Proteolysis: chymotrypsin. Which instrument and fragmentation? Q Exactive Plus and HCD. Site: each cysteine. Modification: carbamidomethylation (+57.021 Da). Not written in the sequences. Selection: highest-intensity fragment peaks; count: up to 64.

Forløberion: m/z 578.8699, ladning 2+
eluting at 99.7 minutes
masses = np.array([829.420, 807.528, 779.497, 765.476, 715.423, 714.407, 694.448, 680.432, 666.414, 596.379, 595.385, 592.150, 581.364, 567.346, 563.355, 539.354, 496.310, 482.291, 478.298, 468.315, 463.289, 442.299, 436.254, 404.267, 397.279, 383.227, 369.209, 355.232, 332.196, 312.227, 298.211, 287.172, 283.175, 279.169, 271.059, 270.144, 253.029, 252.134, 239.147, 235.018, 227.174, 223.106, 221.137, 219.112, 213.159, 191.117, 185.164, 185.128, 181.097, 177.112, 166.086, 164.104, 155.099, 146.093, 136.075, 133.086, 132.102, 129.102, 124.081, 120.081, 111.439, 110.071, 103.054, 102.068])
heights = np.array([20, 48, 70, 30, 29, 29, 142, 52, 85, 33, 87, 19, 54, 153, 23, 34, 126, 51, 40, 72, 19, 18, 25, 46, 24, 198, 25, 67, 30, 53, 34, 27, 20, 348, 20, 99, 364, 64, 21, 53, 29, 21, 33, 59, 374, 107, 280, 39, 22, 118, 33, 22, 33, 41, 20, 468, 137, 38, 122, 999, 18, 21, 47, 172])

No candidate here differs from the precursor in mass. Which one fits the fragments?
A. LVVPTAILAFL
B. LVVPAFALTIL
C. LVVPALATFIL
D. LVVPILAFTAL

Candidate A, LVVPTAILAFL. b and y ions matched in the spectrum: 8 for A, 3 for B, 4 for C and 3 for D.

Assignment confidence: 99%
Peak annotations:
mz,ion
120.08,imm. F
132.10,y1
185.13,internal-AI
185.16,a2
191.12,internal-AF-CO
213.16,b2
219.11,internal-AF
227.17,internal-IL
252.13,internal-PTA-H2O
270.14,internal-PTA
279.17,y2
298.21,internal-AIL
312.23,b3
332.20,y3-H2O
369.21,internal-VPTA
383.23,internal-PTAI
463.29,y4
496.31,internal-PTAIL
563.36,b6-H2O
567.35,internal-PTAILA
581.36,b6
694.45,b7
807.53,b8